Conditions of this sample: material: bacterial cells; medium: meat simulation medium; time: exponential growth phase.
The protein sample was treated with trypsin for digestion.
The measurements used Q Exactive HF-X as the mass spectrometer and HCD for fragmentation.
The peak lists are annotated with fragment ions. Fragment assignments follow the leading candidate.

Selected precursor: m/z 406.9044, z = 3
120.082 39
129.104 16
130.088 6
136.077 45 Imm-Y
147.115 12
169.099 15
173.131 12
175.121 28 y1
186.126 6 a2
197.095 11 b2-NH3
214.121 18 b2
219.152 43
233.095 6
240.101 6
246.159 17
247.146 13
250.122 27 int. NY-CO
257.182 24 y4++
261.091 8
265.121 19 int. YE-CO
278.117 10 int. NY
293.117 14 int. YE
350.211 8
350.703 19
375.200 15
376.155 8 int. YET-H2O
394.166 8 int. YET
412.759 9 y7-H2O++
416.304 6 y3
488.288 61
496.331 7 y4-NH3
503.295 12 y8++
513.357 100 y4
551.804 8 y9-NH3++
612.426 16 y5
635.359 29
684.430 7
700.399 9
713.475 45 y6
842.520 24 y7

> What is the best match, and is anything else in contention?
VNYETVPLKR
Probability: 0.99
Other candidates: none

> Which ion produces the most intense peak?
The ion observed at m/z 513.357 is y4. It represents the last 4 residues (PLKR), charge 1+.

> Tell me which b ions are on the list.
b2.

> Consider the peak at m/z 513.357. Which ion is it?
The m/z 513.357 peak is y4, meaning the last 4 residues (PLKR), charge 1+.

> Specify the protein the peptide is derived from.
Pyridoxal phosphate-dependent aminotransferase (KII88_03940, A0AB35FYQ3, Leuconostoc gelidum), residues 140 to 149 (other genes whose proteins hold it: 1).